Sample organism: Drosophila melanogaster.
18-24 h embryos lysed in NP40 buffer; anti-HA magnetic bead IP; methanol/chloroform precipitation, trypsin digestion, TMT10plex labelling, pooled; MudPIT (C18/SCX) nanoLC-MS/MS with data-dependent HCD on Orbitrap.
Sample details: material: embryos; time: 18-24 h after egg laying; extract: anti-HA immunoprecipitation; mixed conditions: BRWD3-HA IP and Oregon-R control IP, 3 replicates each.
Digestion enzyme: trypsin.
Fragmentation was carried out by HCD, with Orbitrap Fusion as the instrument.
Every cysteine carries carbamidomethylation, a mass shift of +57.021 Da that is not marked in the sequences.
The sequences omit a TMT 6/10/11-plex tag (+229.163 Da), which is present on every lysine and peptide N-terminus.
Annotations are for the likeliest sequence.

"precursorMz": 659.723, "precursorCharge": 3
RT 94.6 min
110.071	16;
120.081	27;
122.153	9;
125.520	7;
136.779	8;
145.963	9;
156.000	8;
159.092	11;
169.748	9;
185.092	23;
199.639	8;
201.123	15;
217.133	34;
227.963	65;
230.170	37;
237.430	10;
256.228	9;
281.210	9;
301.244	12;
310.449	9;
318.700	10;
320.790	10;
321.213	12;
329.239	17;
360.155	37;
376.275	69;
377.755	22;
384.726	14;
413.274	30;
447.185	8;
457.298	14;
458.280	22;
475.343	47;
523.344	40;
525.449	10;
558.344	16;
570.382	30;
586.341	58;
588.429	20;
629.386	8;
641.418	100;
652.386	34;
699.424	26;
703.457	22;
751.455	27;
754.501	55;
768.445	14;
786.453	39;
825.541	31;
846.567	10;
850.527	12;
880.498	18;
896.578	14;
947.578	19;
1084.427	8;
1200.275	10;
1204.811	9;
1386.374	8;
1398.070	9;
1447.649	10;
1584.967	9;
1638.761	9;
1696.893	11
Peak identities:
imm. F 120.081
intact tag 230.170
a1 301.244
b1 329.239
int PFD 360.155
y1 376.275
b2 458.280
y2 475.343
a3 558.344
b3 586.341
y3 588.429
b4 699.424
y4 703.457
b5-18 768.445
b5 786.453
y5 850.527
y6 947.578
Best match: VEQISPFPFDLVK (99%)
Mods: only the fixed ones
Intensity explained: 37%
Bond coverage: 11 of 12
Protein match: 2-oxoglutarate dehydrogenase, mitochondrial (Ogdh1, A8JNU6)
Taxon: Drosophila melanogaster